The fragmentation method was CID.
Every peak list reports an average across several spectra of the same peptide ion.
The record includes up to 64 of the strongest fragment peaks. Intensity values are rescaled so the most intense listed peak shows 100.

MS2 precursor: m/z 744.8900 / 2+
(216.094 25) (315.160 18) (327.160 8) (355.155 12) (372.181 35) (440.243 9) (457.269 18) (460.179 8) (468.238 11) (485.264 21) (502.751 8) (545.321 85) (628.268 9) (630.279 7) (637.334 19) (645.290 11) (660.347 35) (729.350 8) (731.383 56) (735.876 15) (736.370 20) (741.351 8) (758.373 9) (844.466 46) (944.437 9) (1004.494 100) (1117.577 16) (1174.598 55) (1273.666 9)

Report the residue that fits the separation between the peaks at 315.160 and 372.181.
It works out to 57.021, which fits glycine (G) (residue mass 57.021).

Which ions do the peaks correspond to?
{"545.321": "y5", "660.347": "y6", "731.383": "y7", "844.466": "y8", "1004.494": "y9", "502.751": "y9++", "1117.577": "y10", "1174.598": "y11", "1273.666": "y12", "637.334": "y12++", "216.094": "b2", "315.160": "b3", "372.181": "b4", "485.264": "b5", "645.290": "b6", "758.373": "b7", "944.437": "b9", "355.155": "b4-NH3", "468.238": "b5-NH3", "628.268": "b6-NH3", "741.351": "b7-NH3", "457.269": "a5", "735.876": "prec-H2O++", "736.370": "prec-NH3++", "460.179": "int(C(+57.02)LAD)"}

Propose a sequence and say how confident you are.
TNVGIC(+57.02)LADPSLTK (high, 99%)